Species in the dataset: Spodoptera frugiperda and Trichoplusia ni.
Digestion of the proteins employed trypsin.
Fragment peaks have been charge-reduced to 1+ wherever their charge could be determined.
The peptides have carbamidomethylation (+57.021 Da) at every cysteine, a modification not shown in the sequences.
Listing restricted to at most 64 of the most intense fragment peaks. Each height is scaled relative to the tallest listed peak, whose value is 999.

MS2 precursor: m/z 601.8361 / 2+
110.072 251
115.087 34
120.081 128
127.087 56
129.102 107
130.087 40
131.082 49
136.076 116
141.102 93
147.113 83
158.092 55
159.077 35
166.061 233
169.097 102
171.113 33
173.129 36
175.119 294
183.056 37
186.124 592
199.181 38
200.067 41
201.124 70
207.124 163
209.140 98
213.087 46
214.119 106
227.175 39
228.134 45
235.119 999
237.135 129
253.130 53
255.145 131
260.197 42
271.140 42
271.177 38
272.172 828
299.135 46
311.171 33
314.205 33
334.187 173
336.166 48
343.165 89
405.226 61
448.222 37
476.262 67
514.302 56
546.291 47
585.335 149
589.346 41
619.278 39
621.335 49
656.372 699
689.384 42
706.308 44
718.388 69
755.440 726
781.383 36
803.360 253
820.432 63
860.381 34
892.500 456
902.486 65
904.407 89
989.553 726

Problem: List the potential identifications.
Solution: NVPHVAAIEPR (99%)

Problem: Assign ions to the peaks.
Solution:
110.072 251 H immonium
115.087 34 ?
120.081 128 ?
127.087 56 ?
129.102 107 ?
130.087 40 ?
131.082 49 ?
136.076 116 ?
141.102 93 ?
147.113 83 ?
158.092 55 y1-NH3
159.077 35 ?
166.061 233 ?
169.097 102 ?
171.113 33 int VA
173.129 36 ?
175.119 294 y1
183.056 37 ?
186.124 592 a2
199.181 38 ?
200.067 41 ?
201.124 70 ?
207.124 163 int PH-CO
209.140 98 int HV-CO
213.087 46 ?
214.119 106 b2
227.175 39 ?
228.134 45 ?
235.119 999 int PH
237.135 129 int HV
253.130 53 ?
255.145 131 y2-NH3
260.197 42 ?
271.140 42 ?
271.177 38 ?
272.172 828 y2
299.135 46 ?
311.171 33 b3
314.205 33 ?
334.187 173 int VPH
336.166 48 ?
343.165 89 ?
405.226 61 int PHVA
448.222 37 ?
476.262 67 int PHVAA
514.302 56 y4
546.291 47 ?
585.335 149 y5
589.346 41 int PHVAAI
619.278 39 ?
621.335 49 ?
656.372 699 y6
689.384 42 ?
706.308 44 ?
718.388 69 ?
755.440 726 y7
781.383 36 ?
803.360 253 ?
820.432 63 ?
860.381 34 ?
892.500 456 y8
902.486 65 ?
904.407 89 ?
989.553 726 y9

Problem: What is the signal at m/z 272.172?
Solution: The peak at m/z 272.172 is the ion y2, which here means the last 2 residues (PR), charge 1+.